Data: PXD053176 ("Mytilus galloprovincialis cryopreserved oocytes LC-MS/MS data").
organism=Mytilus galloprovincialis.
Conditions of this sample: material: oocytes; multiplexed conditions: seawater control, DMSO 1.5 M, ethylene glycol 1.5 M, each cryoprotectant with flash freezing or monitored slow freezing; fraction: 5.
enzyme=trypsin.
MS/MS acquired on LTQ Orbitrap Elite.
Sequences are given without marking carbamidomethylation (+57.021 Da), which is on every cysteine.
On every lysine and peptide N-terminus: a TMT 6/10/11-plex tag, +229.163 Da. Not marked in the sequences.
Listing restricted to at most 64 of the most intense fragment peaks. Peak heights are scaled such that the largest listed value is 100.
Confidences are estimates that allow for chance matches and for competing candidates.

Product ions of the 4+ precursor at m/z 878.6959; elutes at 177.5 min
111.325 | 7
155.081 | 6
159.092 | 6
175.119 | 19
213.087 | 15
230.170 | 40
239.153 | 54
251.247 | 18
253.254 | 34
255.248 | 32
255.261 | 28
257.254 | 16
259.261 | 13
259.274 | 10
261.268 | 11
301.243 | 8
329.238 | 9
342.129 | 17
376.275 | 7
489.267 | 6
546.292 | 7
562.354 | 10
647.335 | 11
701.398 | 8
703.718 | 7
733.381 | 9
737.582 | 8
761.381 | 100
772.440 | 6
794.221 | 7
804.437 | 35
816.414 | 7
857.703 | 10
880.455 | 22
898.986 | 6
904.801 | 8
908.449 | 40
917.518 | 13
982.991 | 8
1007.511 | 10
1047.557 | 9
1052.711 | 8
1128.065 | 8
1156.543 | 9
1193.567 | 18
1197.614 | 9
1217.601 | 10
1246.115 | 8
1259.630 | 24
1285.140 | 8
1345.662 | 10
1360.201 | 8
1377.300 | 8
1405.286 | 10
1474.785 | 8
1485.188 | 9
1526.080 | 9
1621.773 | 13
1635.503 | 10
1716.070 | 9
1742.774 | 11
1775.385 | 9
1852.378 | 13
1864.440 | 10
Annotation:
immonium W: 159.092
y1: 175.119
intact tag: 230.170
a1: 301.243
b1: 329.238
int PDE: 342.129
b2: 489.267
b3: 546.292
b4: 647.335
int DVEK: 701.398
a5: 733.381
b5: 761.381
y7: 804.437
a6: 880.455
b6: 908.449
y8: 917.518
b7: 1007.511
b9: 1193.567
y19(2+): 1217.601
y12: 1345.662
Best match: VCGTNFVADVEKWDSSPDELSNAMIIR
Confidence: 0.99
Chemical formula: C147[13C]8H245N37[15N]2O49S2; Intensity explained: 42%; Bonds covered: 13 of 26; Order taken from the database: V10-S15, S16-E19, S21-I26